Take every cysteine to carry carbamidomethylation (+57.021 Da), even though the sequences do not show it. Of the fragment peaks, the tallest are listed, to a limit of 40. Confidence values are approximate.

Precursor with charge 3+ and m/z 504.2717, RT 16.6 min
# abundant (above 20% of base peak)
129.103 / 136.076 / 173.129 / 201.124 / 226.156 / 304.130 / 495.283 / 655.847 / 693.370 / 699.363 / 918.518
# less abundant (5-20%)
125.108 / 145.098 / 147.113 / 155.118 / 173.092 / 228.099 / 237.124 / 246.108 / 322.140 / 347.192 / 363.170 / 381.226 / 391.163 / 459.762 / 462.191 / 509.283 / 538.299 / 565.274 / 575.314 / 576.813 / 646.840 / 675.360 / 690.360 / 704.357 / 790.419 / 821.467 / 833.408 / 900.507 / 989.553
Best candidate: LSGTYAPKPSAGPHK
Reliability: secure
PTMs: none; Calculated monoisotopic mass: 1509.7940 Da; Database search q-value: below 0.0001; Taxon: Gibberella zeae; Residues the ladder does not order: G3-T4, P9-S10, A11-G12, P13-H14
Assignments:
m/z 918.518: y(9)+
m/z 693.370: y(7)+
m/z 136.076: imm Y
m/z 226.156: internal-PK
m/z 699.363: y(14)++
m/z 129.103: y(1)-H2O+
m/z 173.129: a(2)+
m/z 655.847: y(13)++
m/z 304.130: internal-GTY-H2O
m/z 201.124: b(2)+
m/z 495.283: y(10)++
m/z 690.360: y(14)-H2O++
m/z 459.762: y(9)++
m/z 675.360: y(7)-H2O+
m/z 989.553: y(10)+
m/z 322.140: internal-GTY
m/z 576.813: y(11)++
m/z 147.113: y(1)+
m/z 246.108: internal-SGT
m/z 646.840: y(13)-H2O++
m/z 900.507: y(9)-H2O+
m/z 228.099: internal-SGT-H2O
m/z 347.192: y(7)++
m/z 821.467: y(8)+
m/z 509.283: y(5)+
m/z 538.299: internal-PKPSAG
m/z 381.226: y(3)+

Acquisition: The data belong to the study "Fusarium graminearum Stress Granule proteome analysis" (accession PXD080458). Biological source: Fusarium graminearum. Experimental condition: extract: stress granule-enriched fraction. Digestion protease: trypsin. Spectrometer: Q Exactive.